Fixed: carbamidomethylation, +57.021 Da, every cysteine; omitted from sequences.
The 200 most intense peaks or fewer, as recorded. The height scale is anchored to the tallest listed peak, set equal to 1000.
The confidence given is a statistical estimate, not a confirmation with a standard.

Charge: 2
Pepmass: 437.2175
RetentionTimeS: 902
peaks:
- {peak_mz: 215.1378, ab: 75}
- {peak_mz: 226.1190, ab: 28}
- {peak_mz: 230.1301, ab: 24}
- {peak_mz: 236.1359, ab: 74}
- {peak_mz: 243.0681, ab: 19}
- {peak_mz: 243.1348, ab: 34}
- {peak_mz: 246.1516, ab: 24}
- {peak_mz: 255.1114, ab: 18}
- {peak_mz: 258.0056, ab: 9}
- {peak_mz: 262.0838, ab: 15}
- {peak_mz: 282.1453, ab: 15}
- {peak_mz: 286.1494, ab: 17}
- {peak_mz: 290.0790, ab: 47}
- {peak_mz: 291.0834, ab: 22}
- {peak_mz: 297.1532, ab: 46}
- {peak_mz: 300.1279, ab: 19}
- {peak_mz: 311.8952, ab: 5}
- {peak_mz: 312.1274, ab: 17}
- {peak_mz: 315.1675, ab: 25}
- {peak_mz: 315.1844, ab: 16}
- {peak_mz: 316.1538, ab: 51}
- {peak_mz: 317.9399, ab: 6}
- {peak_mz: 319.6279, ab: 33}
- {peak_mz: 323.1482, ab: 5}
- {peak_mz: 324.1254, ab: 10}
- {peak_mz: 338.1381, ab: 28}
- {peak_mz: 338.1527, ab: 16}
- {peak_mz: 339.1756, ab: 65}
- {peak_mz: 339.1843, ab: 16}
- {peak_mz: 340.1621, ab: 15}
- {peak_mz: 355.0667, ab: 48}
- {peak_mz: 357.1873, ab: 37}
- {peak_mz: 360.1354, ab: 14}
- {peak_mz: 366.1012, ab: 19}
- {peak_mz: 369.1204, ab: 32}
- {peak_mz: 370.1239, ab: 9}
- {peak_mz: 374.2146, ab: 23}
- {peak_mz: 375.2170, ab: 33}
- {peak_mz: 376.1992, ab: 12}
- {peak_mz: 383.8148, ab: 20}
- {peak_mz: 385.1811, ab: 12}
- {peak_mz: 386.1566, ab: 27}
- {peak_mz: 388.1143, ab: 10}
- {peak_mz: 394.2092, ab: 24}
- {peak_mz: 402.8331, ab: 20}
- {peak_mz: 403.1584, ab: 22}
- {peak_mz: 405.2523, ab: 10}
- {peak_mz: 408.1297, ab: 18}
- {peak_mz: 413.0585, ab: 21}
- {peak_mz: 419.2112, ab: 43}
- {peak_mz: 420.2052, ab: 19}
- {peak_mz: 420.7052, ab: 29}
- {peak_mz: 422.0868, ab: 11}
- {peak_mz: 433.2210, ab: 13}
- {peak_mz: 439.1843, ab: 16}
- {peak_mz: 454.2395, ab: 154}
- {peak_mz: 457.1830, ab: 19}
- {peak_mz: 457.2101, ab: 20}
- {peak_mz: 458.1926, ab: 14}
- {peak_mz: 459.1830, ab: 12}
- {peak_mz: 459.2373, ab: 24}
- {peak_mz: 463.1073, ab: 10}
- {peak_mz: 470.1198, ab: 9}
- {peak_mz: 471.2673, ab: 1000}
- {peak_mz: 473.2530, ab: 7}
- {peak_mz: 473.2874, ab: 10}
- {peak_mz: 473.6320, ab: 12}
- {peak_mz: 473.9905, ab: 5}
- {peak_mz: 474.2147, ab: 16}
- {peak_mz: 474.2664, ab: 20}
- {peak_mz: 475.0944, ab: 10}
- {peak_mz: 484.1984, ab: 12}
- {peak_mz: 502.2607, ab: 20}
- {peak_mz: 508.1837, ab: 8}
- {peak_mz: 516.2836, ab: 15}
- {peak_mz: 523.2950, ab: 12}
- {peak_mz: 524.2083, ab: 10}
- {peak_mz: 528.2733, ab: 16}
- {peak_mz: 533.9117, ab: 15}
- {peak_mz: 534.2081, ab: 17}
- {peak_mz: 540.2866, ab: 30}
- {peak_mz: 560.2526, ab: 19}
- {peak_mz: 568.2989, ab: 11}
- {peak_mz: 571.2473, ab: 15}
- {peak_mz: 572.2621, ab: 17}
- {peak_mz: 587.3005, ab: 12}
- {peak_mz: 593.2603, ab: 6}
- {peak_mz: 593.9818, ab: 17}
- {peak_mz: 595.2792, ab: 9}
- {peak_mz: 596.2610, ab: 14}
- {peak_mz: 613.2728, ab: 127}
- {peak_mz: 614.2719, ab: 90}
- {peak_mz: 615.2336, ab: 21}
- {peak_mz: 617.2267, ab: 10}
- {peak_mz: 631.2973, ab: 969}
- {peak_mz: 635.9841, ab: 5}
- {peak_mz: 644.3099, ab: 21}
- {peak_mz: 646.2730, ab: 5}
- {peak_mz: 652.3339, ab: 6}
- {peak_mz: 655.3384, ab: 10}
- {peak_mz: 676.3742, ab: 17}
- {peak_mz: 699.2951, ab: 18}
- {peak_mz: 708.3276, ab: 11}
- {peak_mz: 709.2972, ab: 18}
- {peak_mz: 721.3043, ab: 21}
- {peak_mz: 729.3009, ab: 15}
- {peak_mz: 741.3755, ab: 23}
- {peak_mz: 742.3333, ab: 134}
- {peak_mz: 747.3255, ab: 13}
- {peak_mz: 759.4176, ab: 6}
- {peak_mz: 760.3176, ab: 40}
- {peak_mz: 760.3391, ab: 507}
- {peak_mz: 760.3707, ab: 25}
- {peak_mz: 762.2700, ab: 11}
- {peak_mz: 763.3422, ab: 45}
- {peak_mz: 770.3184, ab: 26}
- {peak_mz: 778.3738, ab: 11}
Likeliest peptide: LECPQAR
Est. probability: 99%
PTMs: only the fixed ones
Chemical formula: C35H60N12O12S
Calculated mass: 872.4174 Da
Bond coverage: 5 of 6
Residues the ladder does not order: A6-R7
Peak identities: y_2 +AR 246.1516 | y_3 +Q 374.2146 | y_4 +P 471.2673 | y_4^2 236.1359 | y_5 +C 631.2973 | y_5^2 316.1538 | y_6 +E 760.3391 | b_2 +LE 243.1348 | b_3 +C 403.1584 | y_3-17 357.1873 | y_4-17 454.2395 | y_6-18 742.3333 | a_2 215.1378 | internal-PQ 226.1190 | internal-EC-28 262.0838 | internal-EC 290.0790 | internal-PQA 297.1532 | internal-CPQA 457.1830 | internal-EC 13C 291.0834

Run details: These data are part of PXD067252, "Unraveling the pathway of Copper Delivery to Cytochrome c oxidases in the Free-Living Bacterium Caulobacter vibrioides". The sample was sourced from Caulobacter vibrioides NA1000. Proteolysis was carried out with trypsin. Mass spectrometer: timsTOF Pro.